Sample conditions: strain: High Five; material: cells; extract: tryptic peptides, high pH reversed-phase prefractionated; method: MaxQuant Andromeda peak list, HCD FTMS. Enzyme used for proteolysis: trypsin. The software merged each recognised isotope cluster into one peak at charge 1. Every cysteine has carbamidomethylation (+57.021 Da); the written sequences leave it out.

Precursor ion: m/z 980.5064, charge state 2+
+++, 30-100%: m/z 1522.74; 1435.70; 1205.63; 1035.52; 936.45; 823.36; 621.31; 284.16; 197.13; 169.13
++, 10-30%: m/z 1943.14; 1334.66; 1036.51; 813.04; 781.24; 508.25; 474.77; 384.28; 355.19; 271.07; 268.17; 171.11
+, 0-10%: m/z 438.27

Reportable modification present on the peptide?
No, there is none to report.

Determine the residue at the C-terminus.
The residue is lysine (K).

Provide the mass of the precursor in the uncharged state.
The value is 1958.998 Da, the product of (m/z − 1.00728) and 2.

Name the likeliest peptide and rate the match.
AVAPVSTEGIVISDSCVQK
Confidence: 0.99
Close rivals: none in contention

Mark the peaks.
y5 at 621.31, y7 at 823.36, y8 at 936.45, y9 at 1035.52, y11 at 1205.63, y12 at 1334.66, y13 at 1435.70, y14 at 1522.74, b2 at 171.11, b5 at 438.27, PV-CO internal at 169.13, PV internal at 197.13, VAP internal at 268.17, PVS internal at 284.16, APVS internal at 355.19